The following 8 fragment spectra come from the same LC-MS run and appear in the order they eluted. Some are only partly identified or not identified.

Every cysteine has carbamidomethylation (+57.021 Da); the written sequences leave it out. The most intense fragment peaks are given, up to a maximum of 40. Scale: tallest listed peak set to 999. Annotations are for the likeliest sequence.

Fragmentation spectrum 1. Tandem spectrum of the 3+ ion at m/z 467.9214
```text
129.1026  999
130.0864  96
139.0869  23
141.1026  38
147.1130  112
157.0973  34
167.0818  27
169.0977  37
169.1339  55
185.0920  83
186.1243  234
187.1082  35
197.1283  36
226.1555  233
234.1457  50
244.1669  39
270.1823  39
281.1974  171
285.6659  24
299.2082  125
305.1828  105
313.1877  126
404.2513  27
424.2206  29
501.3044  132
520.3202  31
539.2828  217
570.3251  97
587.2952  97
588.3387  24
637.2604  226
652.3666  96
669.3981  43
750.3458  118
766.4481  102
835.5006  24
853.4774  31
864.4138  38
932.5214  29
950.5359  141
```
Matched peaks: {"y1-H2O+": 129.1026, "y1-NH3+": 130.0864, "y1+": 147.1130, "b2+": 226.1555, "y2+": 234.1457, "y6-H3PO4++": 285.6659, "y3+": 305.1828, "internal KPS": 313.1877, "y4+": 404.2513, "y5+": 501.3044, "b5-H2O+": 520.3202, "y6-H3PO4+": 570.3251, "y12-H3PO4++": 588.3387, "y7-H3PO4+": 669.3981, "y7-NH3+": 750.3458, "y8-H3PO4+": 766.4481, "y9-H3PO4+": 853.4774, "y10-H3PO4+": 950.5359}
Suggested sequence: KPKPSPVS[+79.9663]PVASK, 99%
Modified residues: phosphorylation on S8
Molecular formula: C60H105N16O20P
Calculated monoisotopic mass: 1400.7429 Da
Intensity explained: 59%
Protein's organism: Mus musculus

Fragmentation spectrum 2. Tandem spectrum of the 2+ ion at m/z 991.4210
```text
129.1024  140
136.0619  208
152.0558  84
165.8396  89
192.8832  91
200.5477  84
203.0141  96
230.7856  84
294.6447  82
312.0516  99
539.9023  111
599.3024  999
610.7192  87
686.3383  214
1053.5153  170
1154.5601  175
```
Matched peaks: {"y1-H2O+": 129.1024, "y5+": 599.3024, "y6+": 686.3383, "y10+": 1053.5153, "y11+": 1154.5601}
Suggested sequence: KSS[+79.9663]QDSDTPAQASPPEEK, 25%; or KS[+79.9663]SQDSDTPAQASPPEEK, 20%; or KSSQDS[+79.9663]DTPAQASPPEEK, 15%

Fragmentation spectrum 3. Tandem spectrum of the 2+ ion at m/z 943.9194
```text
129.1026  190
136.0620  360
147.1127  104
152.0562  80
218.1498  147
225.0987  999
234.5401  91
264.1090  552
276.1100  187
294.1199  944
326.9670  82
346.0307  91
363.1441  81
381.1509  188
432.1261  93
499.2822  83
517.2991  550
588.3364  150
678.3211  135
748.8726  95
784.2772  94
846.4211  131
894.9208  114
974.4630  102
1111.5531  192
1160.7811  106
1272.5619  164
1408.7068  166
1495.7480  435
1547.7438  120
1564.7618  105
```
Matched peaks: {"y1-H2O+": 129.1026, "y1+": 147.1127, "y2+": 218.1498, "b2+": 225.0987, "b3-H3PO4+": 294.1199, "b4-H3PO4+": 381.1509, "y5-H2O+": 499.2822, "y5+": 517.2991, "y6+": 588.3364, "b7-H3PO4+": 678.3211, "y8+": 846.4211, "precursor-H3PO4++": 894.9208, "b12-H3PO4+": 1272.5619, "y13+": 1408.7068, "y14+": 1495.7480, "y15-H3PO4+": 1564.7618}
Suggested sequence: SHS[+79.9663]SPSLHQEEAPTTAK, 55%; or SHSS[+79.9663]PSLHQEEAPTTAK, 45%
Protein's organism: Mus musculus

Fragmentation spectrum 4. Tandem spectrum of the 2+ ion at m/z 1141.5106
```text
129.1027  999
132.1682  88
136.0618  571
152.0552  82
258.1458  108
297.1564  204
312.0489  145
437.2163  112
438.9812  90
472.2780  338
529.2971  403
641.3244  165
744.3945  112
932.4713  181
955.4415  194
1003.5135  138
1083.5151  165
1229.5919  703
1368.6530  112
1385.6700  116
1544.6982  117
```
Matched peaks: {"y1-H2O+": 129.1027, "y2-H2O+": 258.1458, "internal PAQ": 297.1564, "y4+": 472.2780, "y5+": 529.2971, "b6+": 641.3244, "y8+": 744.3945, "y10+": 932.4713, "b10-H3PO4+": 955.4415, "y11+": 1003.5135, "y13+": 1229.5919, "y15-H3PO4+": 1385.6700}
Suggested sequence: SEKPAQSASS[+79.9663]PEATSGSAGPVEK, 70%; or SEKPAQS[+79.9663]ASSPEATSGSAGPVEK, 10%; or SEKPAQSAS[+79.9663]SPEATSGSAGPVEK, 5%
Protein's organism: Mus musculus

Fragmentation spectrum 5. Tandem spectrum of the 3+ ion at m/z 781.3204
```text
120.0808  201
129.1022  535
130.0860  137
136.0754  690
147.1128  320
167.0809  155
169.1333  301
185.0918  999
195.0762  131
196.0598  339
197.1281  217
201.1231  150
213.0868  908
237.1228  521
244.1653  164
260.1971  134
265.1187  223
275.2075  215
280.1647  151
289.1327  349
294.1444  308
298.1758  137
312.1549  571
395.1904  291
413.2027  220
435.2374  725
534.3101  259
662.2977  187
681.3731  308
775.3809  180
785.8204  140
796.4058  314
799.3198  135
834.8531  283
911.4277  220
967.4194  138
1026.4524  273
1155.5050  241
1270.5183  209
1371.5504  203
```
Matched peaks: {"immonium F": 120.0808, "y1-H2O+": 129.1022, "y1-NH3+": 130.0860, "immonium Y": 136.0754, "y1+": 147.1128, "internal PV-CO": 169.1333, "a2+": 185.0918, "b2-H2O+": 195.0762, "internal PV": 197.1281, "internal VT": 201.1231, "b2+": 213.0868, "internal TY-CO": 237.1228, "internal TY": 265.1187, "y2+": 275.2075, "internal PVT-H2O": 280.1647, "internal CK": 289.1327, "b3-H2O+": 294.1444, "internal PVT": 298.1758, "b3+": 312.1549, "b4-H2O+": 395.1904, "b4+": 413.2027, "y3+": 435.2374, "y4+": 534.3101, "y5+": 681.3731, "y6+": 796.4058, "y14-H3PO4++": 834.8531, "y7+": 911.4277, "y8+": 1026.4524, "y9+": 1155.5050, "y10+": 1270.5183}
Suggested sequence: DPVTYVS[+79.9663]ETDEDDDFVCKK, 95%
Modified residues: phosphorylation on S7
Molecular formula: C96H145N22O42PS
Calculated monoisotopic mass: 2340.9345 Da
Intensity explained: 85%
Protein's organism: Mus musculus

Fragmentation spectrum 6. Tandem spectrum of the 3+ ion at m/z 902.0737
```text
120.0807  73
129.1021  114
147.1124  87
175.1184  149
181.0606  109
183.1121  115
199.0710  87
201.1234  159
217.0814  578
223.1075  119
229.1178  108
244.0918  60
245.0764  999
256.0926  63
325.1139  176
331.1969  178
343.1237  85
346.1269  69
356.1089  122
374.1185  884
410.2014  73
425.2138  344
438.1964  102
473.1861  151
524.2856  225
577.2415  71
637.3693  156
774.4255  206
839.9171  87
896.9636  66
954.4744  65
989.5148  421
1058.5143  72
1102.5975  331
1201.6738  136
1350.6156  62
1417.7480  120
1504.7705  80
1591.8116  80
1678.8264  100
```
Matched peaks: {"y1+": 175.1184, "internal IS-H2O": 183.1121, "internal IS": 201.1234, "a2+": 217.0814, "internal EV": 229.1178, "b2+": 245.0764, "a3+": 346.1269, "b3-H2O+": 356.1089, "b3+": 374.1185, "y3+": 425.2138, "b4+": 473.1861, "y4+": 524.2856, "y5+": 637.3693, "y6+": 774.4255, "y15++": 839.9171, "y8+": 989.5148, "y9+": 1102.5975, "y10+": 1201.6738, "y12+": 1417.7480, "y13+": 1504.7705, "y14+": 1591.8116, "y15+": 1678.8264}
Suggested sequence: DEEVSS[+79.9663]ADISSSSEVISQHLVSYR, 70%; or DEEVS[+79.9663]SADISSSSEVISQHLVSYR, 30%
Protein's organism: Mus musculus

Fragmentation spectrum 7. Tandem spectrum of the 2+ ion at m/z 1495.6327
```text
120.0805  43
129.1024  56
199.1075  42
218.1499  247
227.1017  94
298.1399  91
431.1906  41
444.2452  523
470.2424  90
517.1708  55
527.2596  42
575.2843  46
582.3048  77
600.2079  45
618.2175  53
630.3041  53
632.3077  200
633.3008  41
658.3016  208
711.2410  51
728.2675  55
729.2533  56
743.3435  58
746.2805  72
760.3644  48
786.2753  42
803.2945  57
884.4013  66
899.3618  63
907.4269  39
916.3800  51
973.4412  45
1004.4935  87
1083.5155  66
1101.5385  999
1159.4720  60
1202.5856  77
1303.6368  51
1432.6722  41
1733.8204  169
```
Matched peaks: {"immonium F": 120.0805, "y1-H2O+": 129.1024, "internal TP": 199.1075, "y2+": 218.1499, "internal PE": 227.1017, "internal PEA": 298.1399, "internal PGFE": 431.1906, "y4+": 444.2452, "internal PPFQ": 470.2424, "b5-H3PO4+": 517.1708, "internal PPFQG": 527.2596, "y5+": 575.2843, "b6-H3PO4+": 618.2175, "y6+": 632.3077, "internal PPFQGM": 658.3016, "y7-NH3+": 743.3435, "b7-H3PO4+": 746.2805, "y7+": 760.3644, "b8-H3PO4+": 803.2945, "y8+": 907.4269, "b9-H3PO4+": 916.3800, "y9+": 1004.4935, "y10+": 1101.5385, "b11-H3PO4+": 1159.4720, "y11+": 1202.5856, "y12+": 1303.6368, "y13+": 1432.6722, "y16+": 1733.8204}
Suggested sequence: MDSS[+79.9663]NTQGIENPGFETTPPFQGMPEAK, 45%; or MDS[+79.9663]SNTQGIENPGFETTPPFQGMPEAK, 40%; or MDSSNT[+79.9663]QGIENPGFETTPPFQGMPEAK, 15%
Protein's organism: Mus musculus

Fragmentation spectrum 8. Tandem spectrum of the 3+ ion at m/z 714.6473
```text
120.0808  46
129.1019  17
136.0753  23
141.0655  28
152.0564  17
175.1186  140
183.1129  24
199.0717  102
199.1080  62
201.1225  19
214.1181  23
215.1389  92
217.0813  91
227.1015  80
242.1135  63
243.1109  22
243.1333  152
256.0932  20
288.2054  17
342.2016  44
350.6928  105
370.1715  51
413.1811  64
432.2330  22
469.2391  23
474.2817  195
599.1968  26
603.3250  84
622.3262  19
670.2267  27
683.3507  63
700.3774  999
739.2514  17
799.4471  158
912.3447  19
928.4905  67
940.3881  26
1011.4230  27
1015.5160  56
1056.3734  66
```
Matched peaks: {"y1+": 175.1186, "internal VT-H2O": 183.1129, "internal SE-H2O": 199.0717, "internal PE-CO": 199.1080, "internal VT": 201.1225, "a2+": 215.1389, "internal SE": 217.0813, "internal PE": 227.1015, "b2+": 243.1333, "y2+": 288.2054, "b3+": 342.2016, "y5++": 350.6928, "internal PEW": 413.1811, "y3+": 474.2817, "y4+": 603.3250, "y5-NH3+": 683.3507, "y5+": 700.3774, "y6+": 799.4471, "y7+": 928.4905, "y8+": 1015.5160, "b9+": 1056.3734}
Suggested sequence: LEVTSDS[+79.9663]EDASEVPEWLR, 50%; or LEVTS[+79.9663]DSEDASEVPEWLR, 35%; or LEVT[+79.9663]SDSEDASEVPEWLR, 10%
Protein's organism: Mus musculus

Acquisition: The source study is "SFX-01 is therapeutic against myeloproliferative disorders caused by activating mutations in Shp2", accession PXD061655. The sample was prepared from Mus musculus. Conditions of this sample: material: CD11b+ myeloid bone marrow cells; genotype: Ptpn11 D61G heterozygous; time: 2 h; medium: serum-free medium; extract: TiO2-enriched phosphopeptides. Proteins were cut into peptides with trypsin. Spectra from Q Exactive.